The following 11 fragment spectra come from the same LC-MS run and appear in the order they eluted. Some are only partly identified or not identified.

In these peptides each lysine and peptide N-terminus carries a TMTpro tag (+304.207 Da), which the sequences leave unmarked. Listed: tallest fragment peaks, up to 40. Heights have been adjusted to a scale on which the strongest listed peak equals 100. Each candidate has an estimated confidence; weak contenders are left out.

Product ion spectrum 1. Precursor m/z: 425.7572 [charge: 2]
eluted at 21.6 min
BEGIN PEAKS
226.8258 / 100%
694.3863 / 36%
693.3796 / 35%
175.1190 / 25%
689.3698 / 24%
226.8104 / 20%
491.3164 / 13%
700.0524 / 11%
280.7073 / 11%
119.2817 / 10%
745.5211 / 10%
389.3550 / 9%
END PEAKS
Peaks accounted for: -
Peptide call: no reliable match
Neutral mass: 849.500 Da

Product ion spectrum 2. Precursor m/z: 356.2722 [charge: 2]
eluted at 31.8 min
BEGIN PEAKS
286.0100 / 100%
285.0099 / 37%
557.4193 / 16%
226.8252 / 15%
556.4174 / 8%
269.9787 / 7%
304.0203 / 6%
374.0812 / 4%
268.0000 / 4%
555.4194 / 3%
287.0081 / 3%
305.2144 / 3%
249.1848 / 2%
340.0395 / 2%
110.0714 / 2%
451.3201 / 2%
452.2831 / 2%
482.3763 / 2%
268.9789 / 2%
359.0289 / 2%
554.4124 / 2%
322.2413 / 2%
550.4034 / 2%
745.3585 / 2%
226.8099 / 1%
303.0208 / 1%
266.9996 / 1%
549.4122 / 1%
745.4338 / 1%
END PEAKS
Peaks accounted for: -
Peptide call: unidentified
Neutral mass: 710.530 Da

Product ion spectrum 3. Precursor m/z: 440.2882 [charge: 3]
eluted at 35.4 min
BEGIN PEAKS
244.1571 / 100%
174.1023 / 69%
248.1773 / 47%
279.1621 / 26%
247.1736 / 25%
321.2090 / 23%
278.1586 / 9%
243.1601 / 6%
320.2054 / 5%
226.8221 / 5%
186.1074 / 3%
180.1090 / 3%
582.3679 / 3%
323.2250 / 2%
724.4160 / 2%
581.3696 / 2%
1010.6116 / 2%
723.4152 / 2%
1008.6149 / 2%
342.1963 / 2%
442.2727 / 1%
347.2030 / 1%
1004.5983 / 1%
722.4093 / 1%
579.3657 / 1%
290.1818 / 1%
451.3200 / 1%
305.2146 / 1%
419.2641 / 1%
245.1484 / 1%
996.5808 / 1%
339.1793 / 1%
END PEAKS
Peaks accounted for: -
Peptide call: none found
Neutral mass: 1317.843 Da

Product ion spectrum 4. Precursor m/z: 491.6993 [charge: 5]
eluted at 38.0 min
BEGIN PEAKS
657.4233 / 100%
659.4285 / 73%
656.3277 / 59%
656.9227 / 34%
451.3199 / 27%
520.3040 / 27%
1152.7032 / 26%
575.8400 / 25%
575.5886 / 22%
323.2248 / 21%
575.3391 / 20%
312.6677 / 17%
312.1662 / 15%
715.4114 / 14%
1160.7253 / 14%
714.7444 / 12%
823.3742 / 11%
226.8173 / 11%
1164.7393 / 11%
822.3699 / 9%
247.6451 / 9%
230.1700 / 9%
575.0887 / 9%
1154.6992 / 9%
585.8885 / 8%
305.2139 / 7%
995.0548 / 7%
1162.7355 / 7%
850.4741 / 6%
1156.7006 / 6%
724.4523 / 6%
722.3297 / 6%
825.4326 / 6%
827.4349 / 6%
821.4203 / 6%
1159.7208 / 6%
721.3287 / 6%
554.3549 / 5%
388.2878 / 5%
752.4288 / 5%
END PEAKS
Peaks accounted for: -
Peptide call: no peptide assigned
Neutral mass: 2453.460 Da

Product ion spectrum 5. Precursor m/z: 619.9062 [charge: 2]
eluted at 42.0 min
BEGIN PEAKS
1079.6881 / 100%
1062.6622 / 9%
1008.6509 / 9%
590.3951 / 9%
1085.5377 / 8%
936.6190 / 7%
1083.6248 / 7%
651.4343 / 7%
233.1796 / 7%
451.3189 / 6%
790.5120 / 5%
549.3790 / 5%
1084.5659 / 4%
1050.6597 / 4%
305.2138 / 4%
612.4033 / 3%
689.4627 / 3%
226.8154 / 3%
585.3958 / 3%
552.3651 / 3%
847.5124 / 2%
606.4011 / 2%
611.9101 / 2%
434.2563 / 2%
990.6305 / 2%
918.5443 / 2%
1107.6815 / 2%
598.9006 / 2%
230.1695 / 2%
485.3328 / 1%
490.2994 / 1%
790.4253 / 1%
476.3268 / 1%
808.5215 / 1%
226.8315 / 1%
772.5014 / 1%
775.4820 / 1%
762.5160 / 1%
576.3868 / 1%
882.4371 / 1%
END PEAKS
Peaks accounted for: -
Peptide call: unassigned
Neutral mass: 1237.798 Da

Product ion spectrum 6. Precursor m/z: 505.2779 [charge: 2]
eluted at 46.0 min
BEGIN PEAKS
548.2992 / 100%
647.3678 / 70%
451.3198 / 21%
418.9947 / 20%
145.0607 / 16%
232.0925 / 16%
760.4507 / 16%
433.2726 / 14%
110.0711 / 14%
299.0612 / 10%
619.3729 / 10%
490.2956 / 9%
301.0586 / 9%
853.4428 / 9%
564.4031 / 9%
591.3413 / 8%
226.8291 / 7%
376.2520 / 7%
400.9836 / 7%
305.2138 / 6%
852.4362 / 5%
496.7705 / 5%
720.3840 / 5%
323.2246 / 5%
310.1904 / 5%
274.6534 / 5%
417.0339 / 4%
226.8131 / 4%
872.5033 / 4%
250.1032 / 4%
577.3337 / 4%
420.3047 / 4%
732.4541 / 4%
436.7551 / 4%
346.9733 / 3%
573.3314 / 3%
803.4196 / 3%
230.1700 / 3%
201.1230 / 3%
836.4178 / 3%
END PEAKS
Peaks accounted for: y3+ = 250.10; b1+ = 433.27; b2+ = 548.30; b3+ = 647.37; b4+ = 760.45; y2-H2O+ = 145.06; y3-H2O+ = 232.09; a3+ = 619.37; a4+ = 732.45; internal LS = 201.12; cleaved tag = 305.21
Peptide call: QDVLSGS (25%); else anything else (75%)
Neutral mass: 1008.541 Da

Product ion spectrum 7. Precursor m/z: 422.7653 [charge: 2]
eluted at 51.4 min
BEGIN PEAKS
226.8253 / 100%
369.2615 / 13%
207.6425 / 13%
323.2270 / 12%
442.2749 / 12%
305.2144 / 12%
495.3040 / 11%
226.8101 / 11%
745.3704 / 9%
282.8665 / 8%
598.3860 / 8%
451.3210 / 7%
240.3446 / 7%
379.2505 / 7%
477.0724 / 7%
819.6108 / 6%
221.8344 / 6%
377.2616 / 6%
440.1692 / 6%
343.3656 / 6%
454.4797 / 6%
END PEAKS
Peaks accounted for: -
Peptide call: no confident match
Neutral mass: 843.516 Da

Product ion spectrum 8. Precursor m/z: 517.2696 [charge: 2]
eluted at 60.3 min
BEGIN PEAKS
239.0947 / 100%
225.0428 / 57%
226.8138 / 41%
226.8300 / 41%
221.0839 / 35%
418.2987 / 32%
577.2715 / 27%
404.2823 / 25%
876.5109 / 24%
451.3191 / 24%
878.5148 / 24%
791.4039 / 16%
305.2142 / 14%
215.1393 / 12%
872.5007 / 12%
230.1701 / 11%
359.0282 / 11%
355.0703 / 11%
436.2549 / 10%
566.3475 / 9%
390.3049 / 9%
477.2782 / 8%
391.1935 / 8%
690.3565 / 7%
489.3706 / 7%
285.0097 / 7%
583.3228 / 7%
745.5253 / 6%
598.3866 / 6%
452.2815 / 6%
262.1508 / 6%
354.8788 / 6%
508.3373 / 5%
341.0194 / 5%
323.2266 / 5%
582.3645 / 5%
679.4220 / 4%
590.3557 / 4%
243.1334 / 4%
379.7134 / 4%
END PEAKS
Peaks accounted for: -
Peptide call: unidentified
Neutral mass: 1032.525 Da

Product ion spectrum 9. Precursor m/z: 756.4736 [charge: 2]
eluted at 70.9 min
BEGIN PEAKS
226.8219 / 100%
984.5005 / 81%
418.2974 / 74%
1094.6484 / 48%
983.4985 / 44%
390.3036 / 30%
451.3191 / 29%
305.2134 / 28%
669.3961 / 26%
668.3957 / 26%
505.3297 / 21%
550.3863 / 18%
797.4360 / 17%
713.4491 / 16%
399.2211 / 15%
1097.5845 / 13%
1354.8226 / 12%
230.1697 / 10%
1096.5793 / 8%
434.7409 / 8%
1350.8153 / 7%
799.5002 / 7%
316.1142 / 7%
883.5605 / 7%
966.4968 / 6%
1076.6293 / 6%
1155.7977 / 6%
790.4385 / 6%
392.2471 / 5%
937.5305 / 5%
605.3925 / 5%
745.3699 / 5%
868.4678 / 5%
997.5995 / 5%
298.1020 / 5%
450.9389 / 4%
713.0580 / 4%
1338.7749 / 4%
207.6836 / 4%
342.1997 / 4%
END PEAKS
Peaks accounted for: y1+ = 451.32; y2+ = 550.39; y3+ = 713.45; y5+ = 883.56; y6+ = 997.60; y7+ = 1094.65; b1+ = 418.30; b5+ = 799.50; a1+ = 390.30; cleaved tag = 305.21
Peptide call: IPNGLYVK (90%)
PTMs: only the fixed ones
Bonds covered: 6 of 7
From protein: Uncharacterized protein (Bd1399, Q6MN62)
Neutral mass: 1510.933 Da
Residues whose order the peaks leave open: G4-L5

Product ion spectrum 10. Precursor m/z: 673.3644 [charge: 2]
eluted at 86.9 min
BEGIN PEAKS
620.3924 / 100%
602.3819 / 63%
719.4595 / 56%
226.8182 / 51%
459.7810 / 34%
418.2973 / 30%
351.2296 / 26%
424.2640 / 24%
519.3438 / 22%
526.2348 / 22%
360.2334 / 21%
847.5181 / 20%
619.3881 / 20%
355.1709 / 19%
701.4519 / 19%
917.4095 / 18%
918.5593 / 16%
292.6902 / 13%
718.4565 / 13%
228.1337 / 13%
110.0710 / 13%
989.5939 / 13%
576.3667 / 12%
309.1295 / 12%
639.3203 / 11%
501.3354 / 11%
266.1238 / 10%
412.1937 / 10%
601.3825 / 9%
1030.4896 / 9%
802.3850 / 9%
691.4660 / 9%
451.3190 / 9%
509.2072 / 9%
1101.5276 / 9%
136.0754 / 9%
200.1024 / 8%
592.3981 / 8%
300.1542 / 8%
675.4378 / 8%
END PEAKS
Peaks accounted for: -
Peptide call: unknown
Neutral mass: 1344.714 Da
Several fragments fit a peptide of similar m/z: ITTVQAAIDYINGHQA (3+, m/z 673.70): y3+ = 355.17; y4+ = 412.19; b2+ = 519.34; y5+ = 526.23; b3+ = 620.39; y6+ = 639.32; b4+ = 719.46; y7+ = 802.39; b5+ = 847.52; y8+ = 917.41; b6+ = 918.56; b7+ = 989.59; y9+ = 1030.49; y10+ = 1101.53

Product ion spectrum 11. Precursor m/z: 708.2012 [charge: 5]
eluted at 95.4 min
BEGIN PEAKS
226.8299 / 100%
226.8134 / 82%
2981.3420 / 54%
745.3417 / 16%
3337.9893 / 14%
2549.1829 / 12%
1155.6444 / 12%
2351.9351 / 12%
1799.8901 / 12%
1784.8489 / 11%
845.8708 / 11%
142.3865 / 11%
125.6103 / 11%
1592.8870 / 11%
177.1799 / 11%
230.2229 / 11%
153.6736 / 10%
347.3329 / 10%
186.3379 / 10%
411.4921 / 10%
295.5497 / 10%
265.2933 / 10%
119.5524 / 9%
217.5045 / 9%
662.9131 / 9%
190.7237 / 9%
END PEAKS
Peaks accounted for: -
Peptide call: no peptide assigned
Neutral mass: 3535.970 Da

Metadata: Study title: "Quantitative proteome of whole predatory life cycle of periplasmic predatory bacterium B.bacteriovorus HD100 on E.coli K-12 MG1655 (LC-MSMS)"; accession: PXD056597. The sample was prepared from Bdellovibrio bacteriovorus HD100. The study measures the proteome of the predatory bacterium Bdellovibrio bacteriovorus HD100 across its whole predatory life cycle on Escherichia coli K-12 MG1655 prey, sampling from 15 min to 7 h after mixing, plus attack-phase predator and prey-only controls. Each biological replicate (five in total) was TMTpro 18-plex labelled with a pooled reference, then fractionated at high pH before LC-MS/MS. Recorded for this sample: strain: HD100 and K-12 MG1655; material: cell pellet; genotype: wild type; medium: Ca/HEPES buffer. Digestion was done with trypsin. These spectra were measured on Orbitrap Fusion Lumos.